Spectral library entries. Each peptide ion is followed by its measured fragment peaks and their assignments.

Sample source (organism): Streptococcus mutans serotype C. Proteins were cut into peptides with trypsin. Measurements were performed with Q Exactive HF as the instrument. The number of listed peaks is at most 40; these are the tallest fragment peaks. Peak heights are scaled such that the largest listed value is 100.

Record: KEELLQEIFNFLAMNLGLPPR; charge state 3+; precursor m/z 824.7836
<peaks>
175.1191|23 = y1
216.9953|9
262.1205|7
303.6612|48
303.7045|11
352.1978|23 = y3-NH3
369.2241|100 = y3
371.1938|8
539.3268|47 = y5
652.4136|11 = y6
696.3574|11 = b11^2
766.4572|26 = y7
870.4467|9 = b7
897.4980|20 = y8
968.5277|55 = y9
983.5320|23 = b8
1244.6420|8 = b10
1392.7231|10
</peaks>
Confidence in the match: 99%